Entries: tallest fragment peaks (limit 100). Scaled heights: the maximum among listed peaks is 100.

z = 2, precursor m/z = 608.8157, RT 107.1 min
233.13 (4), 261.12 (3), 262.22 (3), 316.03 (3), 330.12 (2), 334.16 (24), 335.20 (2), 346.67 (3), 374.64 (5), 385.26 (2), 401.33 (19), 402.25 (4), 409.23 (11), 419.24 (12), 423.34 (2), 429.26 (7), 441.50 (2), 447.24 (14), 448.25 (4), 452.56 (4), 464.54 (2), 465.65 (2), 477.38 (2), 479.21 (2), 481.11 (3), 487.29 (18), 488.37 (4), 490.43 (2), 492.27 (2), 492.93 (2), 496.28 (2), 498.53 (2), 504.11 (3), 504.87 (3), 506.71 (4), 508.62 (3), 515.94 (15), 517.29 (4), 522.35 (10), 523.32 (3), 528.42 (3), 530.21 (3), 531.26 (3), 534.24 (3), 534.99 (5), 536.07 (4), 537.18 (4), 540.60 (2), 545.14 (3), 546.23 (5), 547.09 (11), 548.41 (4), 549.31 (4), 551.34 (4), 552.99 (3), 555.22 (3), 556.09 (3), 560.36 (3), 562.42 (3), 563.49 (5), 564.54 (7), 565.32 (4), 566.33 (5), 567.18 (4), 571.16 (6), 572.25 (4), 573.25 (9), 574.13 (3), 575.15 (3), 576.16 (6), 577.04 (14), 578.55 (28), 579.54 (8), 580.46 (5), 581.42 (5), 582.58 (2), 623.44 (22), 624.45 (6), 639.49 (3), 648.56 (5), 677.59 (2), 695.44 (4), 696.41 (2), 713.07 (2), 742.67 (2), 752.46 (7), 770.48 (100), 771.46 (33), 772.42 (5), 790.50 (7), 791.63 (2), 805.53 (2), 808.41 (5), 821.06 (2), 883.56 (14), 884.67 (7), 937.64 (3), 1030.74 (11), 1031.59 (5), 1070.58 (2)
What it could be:
1. ADFIFTIFDK | 99%
Mods: none; Theoretical neutral mass: 1215.6176 Da; Precursor error: -0.6 ppm; Matched intensity: 51%; Source protein: DUF2130 domain-containing protein (mhp285, Q601B7); Protein's organism: Mesomycoplasma hyopneumoniae; Observed mass: 1215.617 Da; Residues the ladder does not order: none
Explained peaks:
262.22 y2
409.23 y3
522.35 y4
623.44 y5
770.48 y6
883.56 y7
1030.74 y8
515.94 y8²⁺
573.25 y9²⁺
334.16 b3
447.24 b4
695.44 b6
808.41 b7
1070.58 b9
752.46 y6-H2O
429.26 b4-H2O
790.50 b7-H2O
419.24 a4
448.25 b4 iso1
523.32 y4 iso1
624.45 y5 iso1
696.41 b6 iso1
771.46 y6 iso1
791.63 b7-H2O iso1
884.67 y7 iso1
1031.59 y8 iso1

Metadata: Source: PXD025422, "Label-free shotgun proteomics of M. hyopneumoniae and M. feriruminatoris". Species in the dataset: Mesomycoplasma hyopneumoniae 232 and Mycoplasma feriruminatoris. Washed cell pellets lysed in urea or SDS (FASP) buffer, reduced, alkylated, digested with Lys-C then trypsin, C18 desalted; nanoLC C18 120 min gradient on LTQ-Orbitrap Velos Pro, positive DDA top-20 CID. The sample: strain: 232; material: cells; medium: Hayflick medium without glucose with 0.5% sodium pyruvate; time: 48 h growth. Proteolytic enzyme: trypsin. Acquisition: CID on LTQ Orbitrap Velos. Fragment masses are of low resolution, good to about 0.5 m/z.